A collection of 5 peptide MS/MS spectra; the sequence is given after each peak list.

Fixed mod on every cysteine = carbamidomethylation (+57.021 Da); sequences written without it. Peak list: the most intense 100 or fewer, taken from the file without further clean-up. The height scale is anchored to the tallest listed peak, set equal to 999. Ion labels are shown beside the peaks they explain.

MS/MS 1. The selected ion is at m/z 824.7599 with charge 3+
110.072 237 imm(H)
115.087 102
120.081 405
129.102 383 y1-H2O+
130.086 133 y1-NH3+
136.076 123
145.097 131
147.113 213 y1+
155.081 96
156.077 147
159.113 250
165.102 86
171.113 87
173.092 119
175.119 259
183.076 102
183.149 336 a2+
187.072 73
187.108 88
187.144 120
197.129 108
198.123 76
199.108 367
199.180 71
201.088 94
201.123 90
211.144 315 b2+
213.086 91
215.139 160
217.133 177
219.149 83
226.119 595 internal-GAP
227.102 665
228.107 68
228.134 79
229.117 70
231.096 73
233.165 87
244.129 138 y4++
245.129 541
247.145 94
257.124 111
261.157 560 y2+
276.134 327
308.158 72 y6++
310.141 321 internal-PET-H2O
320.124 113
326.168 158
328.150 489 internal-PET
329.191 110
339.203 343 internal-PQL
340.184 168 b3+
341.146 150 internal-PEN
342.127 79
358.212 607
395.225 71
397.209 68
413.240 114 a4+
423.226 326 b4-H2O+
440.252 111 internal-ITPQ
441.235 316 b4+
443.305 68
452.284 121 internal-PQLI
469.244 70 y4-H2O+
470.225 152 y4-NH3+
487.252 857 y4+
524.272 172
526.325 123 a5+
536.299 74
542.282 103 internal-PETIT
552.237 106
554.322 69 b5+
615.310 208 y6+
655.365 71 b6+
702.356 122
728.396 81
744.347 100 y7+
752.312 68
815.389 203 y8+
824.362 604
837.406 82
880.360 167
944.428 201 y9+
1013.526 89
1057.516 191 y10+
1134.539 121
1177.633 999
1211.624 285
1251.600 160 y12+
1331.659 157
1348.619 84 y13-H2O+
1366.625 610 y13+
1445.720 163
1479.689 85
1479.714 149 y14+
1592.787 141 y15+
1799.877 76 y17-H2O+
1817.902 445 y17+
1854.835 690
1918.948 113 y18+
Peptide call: LPETITPQLIN(deam)GHLEAEGAPENK (high, 99%)
Bond coverage: 17 of 22
Observed mass: 2471.258 Da
Residues the ladder does not order: L1-P2, P7-Q8, G12-H13, G18-A19, P20-E21

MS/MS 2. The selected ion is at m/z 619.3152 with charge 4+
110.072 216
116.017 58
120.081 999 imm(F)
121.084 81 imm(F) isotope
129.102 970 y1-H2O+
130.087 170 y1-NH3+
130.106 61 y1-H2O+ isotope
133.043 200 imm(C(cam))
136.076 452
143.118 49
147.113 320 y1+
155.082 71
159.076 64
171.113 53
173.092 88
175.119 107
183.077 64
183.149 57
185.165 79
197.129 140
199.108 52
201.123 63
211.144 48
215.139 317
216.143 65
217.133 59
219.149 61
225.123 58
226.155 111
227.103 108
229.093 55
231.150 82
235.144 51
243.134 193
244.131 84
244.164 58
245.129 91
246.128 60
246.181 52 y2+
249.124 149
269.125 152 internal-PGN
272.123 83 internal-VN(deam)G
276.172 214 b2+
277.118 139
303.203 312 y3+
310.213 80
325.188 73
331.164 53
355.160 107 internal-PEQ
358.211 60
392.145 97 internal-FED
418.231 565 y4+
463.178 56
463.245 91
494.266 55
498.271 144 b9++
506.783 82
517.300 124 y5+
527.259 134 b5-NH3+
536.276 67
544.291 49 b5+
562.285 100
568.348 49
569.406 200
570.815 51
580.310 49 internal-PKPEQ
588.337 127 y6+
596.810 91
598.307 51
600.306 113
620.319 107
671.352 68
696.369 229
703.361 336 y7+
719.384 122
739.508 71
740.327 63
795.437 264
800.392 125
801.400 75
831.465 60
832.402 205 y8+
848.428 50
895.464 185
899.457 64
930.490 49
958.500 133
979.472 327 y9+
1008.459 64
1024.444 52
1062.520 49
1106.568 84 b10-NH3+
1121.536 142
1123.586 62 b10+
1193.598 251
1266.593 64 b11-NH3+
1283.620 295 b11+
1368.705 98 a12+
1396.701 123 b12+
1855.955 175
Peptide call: KFPGNPKPEQCLVFEDAVN(deam)GVK (high, 99%)
Bond coverage: 15 of 21
Observed mass: 2473.232 Da
Residues the ladder does not order: K1-F2, P3-N5, P6-E9

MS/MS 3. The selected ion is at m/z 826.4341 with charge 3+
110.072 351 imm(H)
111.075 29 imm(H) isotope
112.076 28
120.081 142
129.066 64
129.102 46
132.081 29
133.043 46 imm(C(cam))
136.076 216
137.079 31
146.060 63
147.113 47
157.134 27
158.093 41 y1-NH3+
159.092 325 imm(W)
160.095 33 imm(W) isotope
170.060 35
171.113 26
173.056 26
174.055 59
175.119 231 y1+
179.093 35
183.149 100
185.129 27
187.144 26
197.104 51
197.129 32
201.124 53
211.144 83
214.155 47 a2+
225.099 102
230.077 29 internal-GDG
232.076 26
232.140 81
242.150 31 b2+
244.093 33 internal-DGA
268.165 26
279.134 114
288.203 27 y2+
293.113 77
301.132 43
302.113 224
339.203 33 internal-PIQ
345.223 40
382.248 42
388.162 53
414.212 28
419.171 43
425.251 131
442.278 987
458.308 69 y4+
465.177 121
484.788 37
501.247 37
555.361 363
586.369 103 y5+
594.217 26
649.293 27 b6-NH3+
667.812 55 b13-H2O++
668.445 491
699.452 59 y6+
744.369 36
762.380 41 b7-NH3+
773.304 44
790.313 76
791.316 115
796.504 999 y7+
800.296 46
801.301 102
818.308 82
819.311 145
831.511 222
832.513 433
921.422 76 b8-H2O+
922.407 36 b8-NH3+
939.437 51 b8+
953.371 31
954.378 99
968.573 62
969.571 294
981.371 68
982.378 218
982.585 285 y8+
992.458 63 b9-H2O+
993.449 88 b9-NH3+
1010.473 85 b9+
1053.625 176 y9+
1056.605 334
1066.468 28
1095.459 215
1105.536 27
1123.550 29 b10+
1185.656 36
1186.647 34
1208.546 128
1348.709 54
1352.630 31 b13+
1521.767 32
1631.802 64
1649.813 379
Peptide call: QIEGHTICALGDGAAWPIQGLIR picked at isotope +1 (high, 99%)
Bond coverage: 13 of 22
Observed mass: 2476.280 Da (M+1 peak)
Residues the ladder does not order: Q1-I2, E3-C8, G11-G13, G20-L21

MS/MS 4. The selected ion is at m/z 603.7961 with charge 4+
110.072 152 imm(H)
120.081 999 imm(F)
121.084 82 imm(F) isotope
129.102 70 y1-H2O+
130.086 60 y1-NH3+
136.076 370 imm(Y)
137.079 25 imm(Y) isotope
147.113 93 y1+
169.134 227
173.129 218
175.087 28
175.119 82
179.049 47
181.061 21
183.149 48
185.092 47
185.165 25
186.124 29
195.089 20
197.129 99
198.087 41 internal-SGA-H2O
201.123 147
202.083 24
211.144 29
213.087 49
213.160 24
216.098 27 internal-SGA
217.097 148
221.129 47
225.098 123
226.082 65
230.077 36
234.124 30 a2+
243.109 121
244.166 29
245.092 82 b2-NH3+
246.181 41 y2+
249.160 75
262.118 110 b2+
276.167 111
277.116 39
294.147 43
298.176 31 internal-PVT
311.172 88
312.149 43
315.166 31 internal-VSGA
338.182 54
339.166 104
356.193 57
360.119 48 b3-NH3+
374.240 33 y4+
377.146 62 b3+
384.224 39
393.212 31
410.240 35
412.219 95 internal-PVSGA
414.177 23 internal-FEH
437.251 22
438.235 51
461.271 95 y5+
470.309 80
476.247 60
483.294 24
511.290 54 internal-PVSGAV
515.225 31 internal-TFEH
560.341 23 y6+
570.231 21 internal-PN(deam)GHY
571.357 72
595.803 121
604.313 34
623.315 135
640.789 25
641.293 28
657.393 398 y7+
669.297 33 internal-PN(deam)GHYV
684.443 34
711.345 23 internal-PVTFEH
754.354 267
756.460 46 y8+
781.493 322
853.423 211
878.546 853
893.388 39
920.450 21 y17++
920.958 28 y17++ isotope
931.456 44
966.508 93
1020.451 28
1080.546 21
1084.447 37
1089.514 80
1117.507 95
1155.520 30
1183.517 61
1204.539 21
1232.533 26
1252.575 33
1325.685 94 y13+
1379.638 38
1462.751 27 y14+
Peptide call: FNDPVTFEHPN(deam)GHYVPVSGAVK (fairly high, 90%)
Bond coverage: 12 of 21
Observed mass: 2411.155 Da
Residues the ladder does not order: F1-N2, P4-V5, T6-E8, P10-Y14, G19-A20

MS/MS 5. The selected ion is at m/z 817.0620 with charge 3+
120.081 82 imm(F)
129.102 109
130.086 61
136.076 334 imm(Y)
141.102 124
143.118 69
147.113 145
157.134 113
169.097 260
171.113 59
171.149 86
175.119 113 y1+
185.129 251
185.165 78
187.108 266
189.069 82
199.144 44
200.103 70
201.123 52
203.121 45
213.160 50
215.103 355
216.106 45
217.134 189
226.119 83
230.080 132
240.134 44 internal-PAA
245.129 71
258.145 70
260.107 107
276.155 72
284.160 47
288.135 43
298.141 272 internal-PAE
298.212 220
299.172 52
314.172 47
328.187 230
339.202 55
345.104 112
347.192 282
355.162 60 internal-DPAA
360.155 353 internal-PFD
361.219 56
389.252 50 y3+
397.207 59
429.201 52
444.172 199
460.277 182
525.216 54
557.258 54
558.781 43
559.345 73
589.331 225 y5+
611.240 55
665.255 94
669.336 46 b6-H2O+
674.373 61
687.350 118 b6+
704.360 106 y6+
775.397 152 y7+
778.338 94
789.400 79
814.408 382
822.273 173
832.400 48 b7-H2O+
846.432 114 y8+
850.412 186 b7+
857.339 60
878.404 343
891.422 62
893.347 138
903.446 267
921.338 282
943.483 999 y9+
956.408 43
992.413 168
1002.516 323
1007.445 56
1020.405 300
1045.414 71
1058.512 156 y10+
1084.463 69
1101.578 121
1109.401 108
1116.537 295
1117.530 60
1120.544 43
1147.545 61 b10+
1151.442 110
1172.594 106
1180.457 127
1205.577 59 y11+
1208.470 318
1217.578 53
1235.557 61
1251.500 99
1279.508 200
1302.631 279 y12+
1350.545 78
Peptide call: KCTPTVYPAEPFDPAADAETLR (high, 99%)
Bond coverage: 12 of 21
Observed mass: 2448.164 Da
Residues the ladder does not order: K1-V6, P8-E10, A18-E19, T20-L21

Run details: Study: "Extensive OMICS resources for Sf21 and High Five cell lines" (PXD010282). The study's record names Spodoptera frugiperda and Trichoplusia ni. The digestion used trypsin. The peak lists were processed by MaxQuant, which moves fragments of known charge to their 1+ m/z.